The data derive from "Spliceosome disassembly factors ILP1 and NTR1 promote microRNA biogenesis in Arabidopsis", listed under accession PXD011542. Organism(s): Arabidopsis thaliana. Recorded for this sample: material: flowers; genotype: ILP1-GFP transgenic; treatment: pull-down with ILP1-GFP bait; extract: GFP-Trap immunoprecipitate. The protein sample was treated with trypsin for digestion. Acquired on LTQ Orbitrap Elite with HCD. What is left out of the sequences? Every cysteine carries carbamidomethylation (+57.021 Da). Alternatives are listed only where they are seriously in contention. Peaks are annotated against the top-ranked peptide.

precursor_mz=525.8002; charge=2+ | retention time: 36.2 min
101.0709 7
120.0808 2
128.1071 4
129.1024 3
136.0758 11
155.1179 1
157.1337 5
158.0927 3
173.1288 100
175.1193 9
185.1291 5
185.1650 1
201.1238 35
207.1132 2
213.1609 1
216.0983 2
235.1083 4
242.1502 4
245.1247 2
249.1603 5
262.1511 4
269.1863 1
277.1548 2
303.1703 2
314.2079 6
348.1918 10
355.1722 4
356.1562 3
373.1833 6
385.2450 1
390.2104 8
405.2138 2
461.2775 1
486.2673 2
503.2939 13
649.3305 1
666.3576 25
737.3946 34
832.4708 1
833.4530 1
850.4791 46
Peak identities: imm. Q at 101.0709, imm. Y at 136.0758, int LA-CO at 157.1337, y1-NH3 at 158.0927, a2 at 173.1288, y1 at 175.1193, int LA at 185.1291, int VL-CO at 185.1650, b2 at 201.1238, int AY-CO at 207.1132, int VL at 213.1609, int QS at 216.0983, int AY at 235.1083, int IQ at 242.1502, y2-NH3 at 245.1247, int YI-CO at 249.1603, y2 at 262.1511, int YI at 277.1548, b3 at 314.2079, int LAY at 348.1918, y3-NH3 at 373.1833, b4 at 385.2450, y3 at 390.2104, int YIQ at 405.2138, int LAYI at 461.2775, y4-NH3 at 486.2673, y4 at 503.2939, y5-NH3 at 649.3305, y5 at 666.3576, y6 at 737.3946, y7-H2O at 832.4708, y7-NH3 at 833.4530, y7 at 850.4791
Candidates, best first:
1. TVLAYIQSR: 99%
Elemental formula: C47H79N13O14
Mass error: -1.0 ppm
Cleavages seen: 7 of 8
Precursor neutral mass: 1049.586 Da
Residues the ladder does not order: T1-V2